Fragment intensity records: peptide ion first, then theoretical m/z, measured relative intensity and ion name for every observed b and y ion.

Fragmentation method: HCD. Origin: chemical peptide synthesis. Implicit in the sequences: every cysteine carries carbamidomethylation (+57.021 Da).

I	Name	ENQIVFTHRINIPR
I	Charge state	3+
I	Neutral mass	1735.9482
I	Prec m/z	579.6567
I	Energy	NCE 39
peak_mz  rel_int %  Annotation
175.119  17  y1
244.093  9  b2
272.172  15  y2
372.151  9  b3
384.746  5  y6++
385.256  4  y3
453.275  14  y7++
485.235  2  b4
485.243  2  b8++
499.299  8  y4
503.799  23  y8++
577.333  64  y9++
612.383  13  y5
626.867  100  y10++
683.409  39  y11++
747.439  16  y12++
768.484  1  y6
804.460  3  y13++
905.543  1  y7
1006.590  1  y8
1153.659  1  y9
END

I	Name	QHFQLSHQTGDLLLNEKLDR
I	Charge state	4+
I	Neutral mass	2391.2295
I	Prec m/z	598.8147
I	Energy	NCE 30
peak_mz  rel_int %  Annotation
175.119  42  y1
266.125  21  b2
266.166  13  y4++
290.146  14  y2
330.687  8  y5++
387.709  32  y6++
403.230  43  y3
413.193  15  b3
439.717  21  b7++
444.251  37  y7++
500.793  14  y8++
531.325  47  y4
551.297  42  y14+++
557.335  35  y9++
580.308  49  y15+++
618.002  22  y16+++
640.294  34  b11++
643.359  44  y11++
660.367  51  y5
660.688  18  y17+++
693.883  71  y12++
696.836  25  b12++
709.711  92  y18+++
753.378  15  b13++
755.398  8  y19+++
757.912  35  y13++
774.410  100  y6
826.442  18  y14++
869.958  17  y15++
887.495  44  y7
END

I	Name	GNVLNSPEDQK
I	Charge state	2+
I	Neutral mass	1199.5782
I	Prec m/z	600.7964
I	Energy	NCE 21
peak_mz  rel_int %  Annotation
147.113  14  y1
172.072  44  b2
271.140  93  b3
275.171  14  y2
384.224  44  b4
390.198  9  y3
465.730  6  y8++
498.267  14  b5
515.264  19  y9++
572.286  5  y10++
585.299  16  b6
616.294  46  y5
703.326  49  y6
817.369  100  y7
926.421  6  b9
930.453  69  y8
1029.521  11  y9
1054.480  8  b10
END

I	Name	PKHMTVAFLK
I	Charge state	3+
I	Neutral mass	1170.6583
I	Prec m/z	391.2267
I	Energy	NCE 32
peak_mz  rel_int %  Annotation
147.113  100  y1
182.111  5  b3++
204.136  2  y3++
226.155  42  b2
239.655  1  y4++
247.631  5  b4++
260.197  87  y2
289.189  1  y5++
298.155  10  b5++
347.689  9  b6++
363.214  18  b3
383.207  19  b7++
405.233  1  y7++
407.265  49  y3
456.742  4  b8++
473.763  14  y8++
478.302  85  y4
494.254  7  b4
513.284  1  b9++
537.810  3  y9++
577.371  29  y5
595.302  9  b5
678.419  19  y6
694.370  5  b6
765.408  12  b7
809.459  8  y7
912.476  5  b8
946.518  2  y8
END

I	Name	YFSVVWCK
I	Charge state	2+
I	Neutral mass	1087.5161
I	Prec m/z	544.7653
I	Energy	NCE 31
peak_mz  rel_int %  Annotation
147.113  4  y1
296.649  1  y4++
307.143  38  y2
311.139  22  b2
398.171  7  b3
493.223  46  y3
592.291  33  y4
691.360  13  y5
778.392  100  y6
925.460  20  y7
END

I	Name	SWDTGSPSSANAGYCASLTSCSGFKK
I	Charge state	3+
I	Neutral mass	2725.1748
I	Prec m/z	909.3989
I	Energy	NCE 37
peak_mz  rel_int %  Annotation
147.113  16  y1
274.119  100  b2
275.208  24  y2
389.146  47  b3
479.298  18  y4
490.193  8  b4
566.330  27  y5
634.247  9  b6
726.360  28  y6
813.392  57  y7
914.440  66  y8
1027.524  29  y9
1046.975  13  y20++
1114.556  52  y10
1185.593  39  y11
1345.624  39  y12
1508.687  14  y13
1565.709  39  y14
1636.746  19  y15
1750.789  11  y16
END

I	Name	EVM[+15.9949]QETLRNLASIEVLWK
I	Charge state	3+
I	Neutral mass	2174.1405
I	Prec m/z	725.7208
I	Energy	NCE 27
peak_mz  rel_int %  Annotation
147.113  15  y1
229.118  19  b2
333.192  21  y2
376.154  7  b3
446.276  10  y3
473.274  4  y8++
545.345  10  y4
559.269  19  b9++
615.811  21  b10++
651.330  11  b11++
664.888  24  y11++
674.387  33  y5
694.846  3  b12++
721.430  22  y12++
771.954  49  y13++
787.471  23  y6
815.909  5  b14++
836.475  55  y14++
874.503  100  y7
900.504  67  y15++
945.540  89  y8
974.022  72  y16++
1015.025  5  b17++
1117.531  4  b9
1172.667  6  y10
END

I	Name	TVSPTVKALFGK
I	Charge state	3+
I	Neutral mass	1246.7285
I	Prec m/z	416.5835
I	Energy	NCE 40
peak_mz  rel_int %  Annotation
147.113  67  y1
201.123  76  b2
204.134  100  y2
268.166  9  y5++
351.203  97  y3
357.213  6  b7++
385.208  10  b4
464.287  36  y4
480.797  51  y9++
524.313  20  y10++
535.324  74  y5
551.319  6  b11++
663.419  71  y6
762.487  46  y7
863.535  50  y8
END

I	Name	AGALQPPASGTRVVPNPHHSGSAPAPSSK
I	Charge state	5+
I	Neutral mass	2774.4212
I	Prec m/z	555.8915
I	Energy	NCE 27
peak_mz  rel_int %  Annotation
129.066  14  b2
147.113  5  y1
200.103  65  b3
209.618  22  y4++
234.145  7  y2
293.663  94  y6++
313.187  71  b4
321.177  8  y3
329.182  4  y7++
418.230  100  y4
441.246  65  b5
489.267  25  y5
490.908  4  y15+++
513.254  20  y11++
586.320  85  y6
630.310  15  y13++
657.357  3  y7
661.677  3  y20+++
690.687  13  y21+++
714.366  13  y22+++
730.710  7  b23+++
735.858  14  y15++
746.717  52  y23+++
779.068  20  y24+++
801.410  6  y9
888.442  6  y10
1025.501  3  y11
END

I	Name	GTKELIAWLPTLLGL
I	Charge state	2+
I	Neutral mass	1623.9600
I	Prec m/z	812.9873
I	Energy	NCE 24
peak_mz  rel_int %  Annotation
132.102  3  y1
189.123  11  y2
287.171  2  b3
302.207  20  y3
415.292  6  y4
416.214  3  b4
450.253  1  b8++
506.795  2  b9++
516.339  2  y5
529.298  13  b5
605.845  13  b11++
613.392  100  y6
642.382  43  b6
662.387  31  b12++
713.419  24  b7
718.929  30  b13++
726.476  67  y7
733.953  3  y13++
747.440  12  b14++
899.499  52  b8
912.555  11  y8
983.592  14  y9
1012.583  61  b9
1096.677  2  y10
1109.635  1  b10
1210.683  8  b11
1323.767  19  b12
1436.851  4  b13
1493.873  1  b14
END

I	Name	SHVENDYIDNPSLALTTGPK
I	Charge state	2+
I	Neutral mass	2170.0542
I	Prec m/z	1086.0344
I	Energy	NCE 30
peak_mz  rel_int %  Annotation
147.113  6  y1
225.098  100  b2
244.166  44  y2
301.187  73  y3
324.167  71  b3
402.235  87  y4
453.209  25  b4
503.282  23  y5
567.252  10  b5
616.366  10  y6
682.279  27  b6
687.404  15  y7
845.342  24  b7
958.427  14  b8
984.572  32  y10
1073.453  10  b9
1098.615  23  y11
1187.496  14  b10
1213.642  24  y12
1326.726  12  y13
1489.790  10  y14
1847.902  10  y17
END

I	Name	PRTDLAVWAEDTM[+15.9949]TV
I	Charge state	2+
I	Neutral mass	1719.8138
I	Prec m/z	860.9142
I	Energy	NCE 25
peak_mz  rel_int %  Annotation
219.134  19  y2
254.161  3  b2
355.209  2  b3
366.169  19  y3
467.217  15  y4
470.236  10  b4
505.775  2  b9++
582.244  9  y5
583.320  13  b5
627.809  7  b11++
654.357  25  b6
678.333  20  b12++
711.287  10  y6
751.851  25  b13++
753.425  100  b7
782.324  21  y7
939.505  58  b8
968.403  36  y8
1010.542  33  b9
1067.471  6  y9
1139.584  28  b10
1254.611  28  b11
1355.659  16  b12
1502.694  7  b13
END